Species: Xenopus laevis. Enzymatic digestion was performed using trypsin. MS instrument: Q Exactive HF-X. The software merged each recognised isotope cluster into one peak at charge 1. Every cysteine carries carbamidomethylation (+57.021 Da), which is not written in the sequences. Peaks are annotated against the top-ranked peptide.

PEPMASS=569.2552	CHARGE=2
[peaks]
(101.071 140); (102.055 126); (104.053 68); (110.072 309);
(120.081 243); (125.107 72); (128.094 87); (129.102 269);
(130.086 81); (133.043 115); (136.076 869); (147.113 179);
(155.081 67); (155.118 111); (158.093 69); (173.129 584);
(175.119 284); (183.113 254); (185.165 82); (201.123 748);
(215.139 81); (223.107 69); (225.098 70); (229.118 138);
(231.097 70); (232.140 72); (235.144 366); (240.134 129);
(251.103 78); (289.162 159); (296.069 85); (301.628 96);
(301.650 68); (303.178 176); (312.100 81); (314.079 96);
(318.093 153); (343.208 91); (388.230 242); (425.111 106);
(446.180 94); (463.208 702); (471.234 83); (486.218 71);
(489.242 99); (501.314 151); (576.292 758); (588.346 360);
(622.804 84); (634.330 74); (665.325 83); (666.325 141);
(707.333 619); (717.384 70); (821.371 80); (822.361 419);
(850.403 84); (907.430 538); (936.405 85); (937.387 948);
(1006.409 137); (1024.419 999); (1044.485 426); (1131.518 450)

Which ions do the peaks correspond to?
m/z 175.119: y1 +R
m/z 232.140: y2 +G
m/z 303.178: y3 +A
m/z 463.208: y4 +C
m/z 576.292: y5 +L
m/z 707.333: y6 +M
m/z 822.361: y7 +N[+0.9840]
m/z 937.387: y8 +D
m/z 1024.419: y9 +S
m/z 201.123: b2 +LS
m/z 158.093: y1-NH3
m/z 446.180: y4-NH3
m/z 1006.409: y9-H2O
m/z 183.113: b2-H2O
m/z 173.129: a2
m/z 318.093: int(SDN[+0.9840])
m/z 104.053: imm M
m/z 133.043: imm C(cam)

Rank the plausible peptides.
LSDN[+0.9840]MLCAGR
Est. probability: 0.99

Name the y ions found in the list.
y1, y2, y3, y4, y5, y6, y7, y8 and y9.

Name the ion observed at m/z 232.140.
You are looking at y2 at m/z 232.140, which corresponds to the last 2 residues (GR), charge 1+.

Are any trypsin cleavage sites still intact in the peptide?
It has none.